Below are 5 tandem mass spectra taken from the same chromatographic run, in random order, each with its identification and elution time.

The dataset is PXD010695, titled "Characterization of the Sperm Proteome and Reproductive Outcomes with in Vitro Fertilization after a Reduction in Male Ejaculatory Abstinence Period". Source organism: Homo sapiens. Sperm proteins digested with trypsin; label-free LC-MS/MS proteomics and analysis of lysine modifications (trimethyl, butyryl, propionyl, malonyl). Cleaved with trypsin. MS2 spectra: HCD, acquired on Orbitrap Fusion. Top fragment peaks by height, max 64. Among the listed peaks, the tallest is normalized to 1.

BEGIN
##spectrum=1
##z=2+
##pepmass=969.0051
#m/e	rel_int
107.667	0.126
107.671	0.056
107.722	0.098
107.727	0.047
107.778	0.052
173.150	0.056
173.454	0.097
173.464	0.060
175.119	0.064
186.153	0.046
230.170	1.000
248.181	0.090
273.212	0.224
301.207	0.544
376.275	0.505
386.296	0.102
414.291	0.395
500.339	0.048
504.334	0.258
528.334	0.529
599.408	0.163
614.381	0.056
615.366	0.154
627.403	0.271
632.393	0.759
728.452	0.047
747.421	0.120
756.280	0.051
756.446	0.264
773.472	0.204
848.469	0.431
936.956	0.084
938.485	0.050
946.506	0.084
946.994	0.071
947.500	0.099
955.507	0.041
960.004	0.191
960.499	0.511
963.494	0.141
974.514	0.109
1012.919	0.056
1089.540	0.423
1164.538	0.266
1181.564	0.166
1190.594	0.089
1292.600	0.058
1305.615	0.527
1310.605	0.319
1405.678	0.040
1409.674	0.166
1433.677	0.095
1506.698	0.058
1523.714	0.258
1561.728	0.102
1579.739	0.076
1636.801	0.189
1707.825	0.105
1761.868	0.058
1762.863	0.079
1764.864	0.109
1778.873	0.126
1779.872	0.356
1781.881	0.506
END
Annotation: 376.275 y1 +K(tmt), 504.334 y2 +Q, 632.393 y3 +Q, 747.421 y4 +D, 848.469 y5 +T, 963.494 y6 +D, 1181.564 y7 +W(diox), 1310.605 y8 +E, 1409.674 y9 +V, 1523.714 y10 +N, 1636.801 y11 +L, 301.207 b1 +(tmt)-A, 414.291 b2 +L, 528.334 b3 +N, 627.403 b4 +V, 756.446 b5 +E, 974.514 b6 +W(diox), 1089.540 b7 +D, 1190.594 b8 +T, 1305.615 b9 +D, 1433.677 b10 +Q, 1561.728 b11 +Q, 614.381 y3-H2O, 615.366 y3-NH3, 1164.538 y7-NH3, 1292.600 y8-H2O, 1506.698 y10-NH3, 273.212 a1, 386.296 a2, 500.339 a3, 599.408 a4, 728.452 a5, 1405.678 a10, 960.004 p-H2O^2, 960.499 p-NH3^2, 230.170 cleaved tag
Possible identities:
  (tmt)-ALNVEW(diox)DTDQQK(tmt)	90%
Elution time: 23.2 minutes

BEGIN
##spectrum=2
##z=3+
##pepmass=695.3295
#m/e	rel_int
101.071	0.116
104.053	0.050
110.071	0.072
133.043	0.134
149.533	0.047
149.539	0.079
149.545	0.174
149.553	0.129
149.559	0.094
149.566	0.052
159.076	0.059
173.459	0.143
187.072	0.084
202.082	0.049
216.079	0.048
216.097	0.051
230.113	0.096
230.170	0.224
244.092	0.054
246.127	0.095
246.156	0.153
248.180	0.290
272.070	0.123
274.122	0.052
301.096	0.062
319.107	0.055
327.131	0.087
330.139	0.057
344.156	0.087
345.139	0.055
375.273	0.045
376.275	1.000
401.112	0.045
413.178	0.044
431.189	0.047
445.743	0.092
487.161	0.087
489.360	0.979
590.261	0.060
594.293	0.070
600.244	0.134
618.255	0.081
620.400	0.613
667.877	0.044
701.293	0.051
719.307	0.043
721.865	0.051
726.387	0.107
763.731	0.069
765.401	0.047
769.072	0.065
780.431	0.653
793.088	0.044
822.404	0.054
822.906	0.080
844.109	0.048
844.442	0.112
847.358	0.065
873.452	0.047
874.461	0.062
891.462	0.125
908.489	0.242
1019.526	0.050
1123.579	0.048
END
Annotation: 376.275 y1 +K(tmt), 489.360 y2 +L, 620.400 y3 +M, 780.431 y4 +C(cam), 908.489 y5 +Q, 1123.579 y7 +SQ, 187.072 b2 +GE, 244.092 b3 +G, 345.139 b4 +T, 618.255 b6 +C(cam)I, 719.307 b7 +T, 847.358 b8 +Q, 891.462 y5-NH3, 1019.526 y6-NH3, 327.131 b4-H2O, 487.161 b5-H2O, 600.244 b6-H2O, 701.293 b7-H2O, 159.076 a2, 216.097 a3, 590.261 a6, 202.082 int(NS), 230.113 int(TQ), 246.127 int(C(cam)I-CO), 274.122 int(C(cam)I), 301.096 int(GTC(cam)-H2O), 319.107 int(GTC(cam)), 330.139 int(QNS), 344.156 int(TQN), 431.189 int(TQNS), 101.071 immonium Q, 104.053 immonium M, 133.043 immonium C(cam), 230.170 cleaved tag
Possible identities:
  GEGTC(cam)ITQNSQQC(cam)MLK(tmt)	99%
Elution time: 18.5 minutes

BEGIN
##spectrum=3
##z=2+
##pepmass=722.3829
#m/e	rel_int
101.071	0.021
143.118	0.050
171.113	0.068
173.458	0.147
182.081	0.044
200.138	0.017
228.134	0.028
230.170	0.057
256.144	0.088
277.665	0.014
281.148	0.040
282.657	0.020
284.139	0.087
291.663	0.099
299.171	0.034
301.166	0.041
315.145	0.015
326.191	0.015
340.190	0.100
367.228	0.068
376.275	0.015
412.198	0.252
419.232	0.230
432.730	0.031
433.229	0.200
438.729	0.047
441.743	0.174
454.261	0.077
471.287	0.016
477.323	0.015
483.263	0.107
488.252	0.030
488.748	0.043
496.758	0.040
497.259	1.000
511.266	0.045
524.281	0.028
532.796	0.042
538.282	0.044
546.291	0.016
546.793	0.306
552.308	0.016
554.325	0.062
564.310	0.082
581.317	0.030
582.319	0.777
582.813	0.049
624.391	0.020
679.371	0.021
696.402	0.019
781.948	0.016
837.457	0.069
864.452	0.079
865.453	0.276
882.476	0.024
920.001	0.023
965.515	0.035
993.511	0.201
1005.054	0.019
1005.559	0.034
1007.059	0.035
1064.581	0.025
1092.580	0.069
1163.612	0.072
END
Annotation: 182.081 y1 +Y, 281.148 y2 +V, 367.228 b1 +(tmt)-H, 454.261 b2 +S, 582.319 b3 +Q, 679.371 b4 +P, 865.453 b5 +W, 433.229 b5^2, 993.511 b6 +Q, 497.259 b6^2, 1092.580 b7 +V, 546.793 b7^2, 1163.612 b8 +A, 564.310 b3-H2O, 488.252 b6-H2O^2, 488.748 b6-NH3^2, 538.282 b7-NH3^2, 554.325 a3, 837.457 a5, 965.515 a6, 1064.581 a7, 143.118 int(VA-CO), 171.113 int(VA), 200.138 int(QV-CO), 228.134 int(QV), 256.144 int(PW-CO), 284.139 int(PW), 299.171 int(QVA), 315.145 int(WQ), 412.198 int(QPW), 511.266 int(PWQV), 101.071 immonium Q, 230.170 cleaved tag
Possible identities:
  (tmt)-HSQPWQVAVY	99%
Elution time: 24.6 minutes

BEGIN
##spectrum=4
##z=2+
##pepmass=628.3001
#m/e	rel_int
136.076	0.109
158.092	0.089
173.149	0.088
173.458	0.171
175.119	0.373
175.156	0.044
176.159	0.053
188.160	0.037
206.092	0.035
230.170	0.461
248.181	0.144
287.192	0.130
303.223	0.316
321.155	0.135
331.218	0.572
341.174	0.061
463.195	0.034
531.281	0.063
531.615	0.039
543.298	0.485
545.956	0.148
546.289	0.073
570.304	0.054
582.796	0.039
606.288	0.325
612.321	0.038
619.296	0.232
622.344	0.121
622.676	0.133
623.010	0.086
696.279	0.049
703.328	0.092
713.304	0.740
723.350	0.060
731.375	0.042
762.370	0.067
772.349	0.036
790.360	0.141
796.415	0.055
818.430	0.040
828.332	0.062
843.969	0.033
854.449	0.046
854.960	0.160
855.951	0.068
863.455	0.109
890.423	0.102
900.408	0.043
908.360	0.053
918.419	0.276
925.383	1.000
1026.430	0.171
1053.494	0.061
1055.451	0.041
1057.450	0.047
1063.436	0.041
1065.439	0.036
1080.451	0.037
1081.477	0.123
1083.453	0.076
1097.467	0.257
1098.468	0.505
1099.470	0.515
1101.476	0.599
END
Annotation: 175.119 y1 +R, 713.304 y5, 828.332 y6 +N(deam), 925.383 y7 +P, 463.195 y7^2, 331.218 b1 +(tmt)-T, 543.298 b3 +PN(deam), 703.328 b4 +C(cam), 790.360 b5 +S, 918.419 b6 +Q, 1081.477 b7 +Y, 158.092 y1-NH3, 321.155 y2-NH3, 696.279 y5-NH3, 908.360 y7-NH3, 772.349 b5-H2O, 900.408 b6-H2O, 303.223 a1, 762.370 a5, 890.423 a6, 1053.494 a7, 619.296 p-H2O^2, 136.076 immonium Y, 230.170 cleaved tag
Possible identities:
  (tmt)-TPN(deam)C(cam)SQYR	99%
Elution time: 12.0 minutes

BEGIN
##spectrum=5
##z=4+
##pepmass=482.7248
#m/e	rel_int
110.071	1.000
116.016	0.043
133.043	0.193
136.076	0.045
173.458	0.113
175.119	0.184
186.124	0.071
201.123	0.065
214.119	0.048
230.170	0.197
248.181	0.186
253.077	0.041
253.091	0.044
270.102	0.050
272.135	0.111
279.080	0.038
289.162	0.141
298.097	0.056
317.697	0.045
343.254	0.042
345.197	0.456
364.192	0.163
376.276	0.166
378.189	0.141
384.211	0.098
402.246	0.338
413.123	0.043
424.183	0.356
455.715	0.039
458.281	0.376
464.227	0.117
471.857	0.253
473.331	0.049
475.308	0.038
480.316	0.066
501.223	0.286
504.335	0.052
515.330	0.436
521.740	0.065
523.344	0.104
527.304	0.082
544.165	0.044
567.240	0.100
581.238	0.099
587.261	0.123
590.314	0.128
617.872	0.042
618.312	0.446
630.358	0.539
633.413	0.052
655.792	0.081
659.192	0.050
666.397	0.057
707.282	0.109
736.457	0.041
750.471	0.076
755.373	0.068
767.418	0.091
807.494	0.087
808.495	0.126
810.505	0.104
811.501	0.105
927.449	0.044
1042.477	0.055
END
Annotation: 175.119 y1 +R, 289.162 y2 +N, 402.246 y3 +L, 515.330 y4 +L, 630.358 y5 +D, 767.418 y6 +H, 384.211 y6^2, 927.449 y7 +C(cam), 464.227 y7^2, 1042.477 y8 +D, 521.740 y8^2, 587.261 y9^2 +M, 655.792 y10^2 +H, 345.197 b1 +(tmt)-N(deam), 458.281 b2 +L, 618.312 b3 +C(cam), 755.373 b4 +H, 378.189 b4^2, 501.223 b6^2 +MD, 581.238 b7^2 +C(cam), 707.282 b9^2 +HD, 471.857 b9^3, 272.135 y2-NH3, 455.715 y7-NH3^2, 590.314 a3, 253.091 int(HD), 270.102 int(C(cam)H-CO), 298.097 int(C(cam)H), 413.123 int(DC(cam)H), 544.165 int(C(cam)HMD), 110.071 immonium H, 133.043 immonium C(cam), 230.170 cleaved tag
Possible identities:
  (tmt)-N(deam)LC(cam)HMDC(cam)HDLLNR	99%
Elution time: 21.5 minutes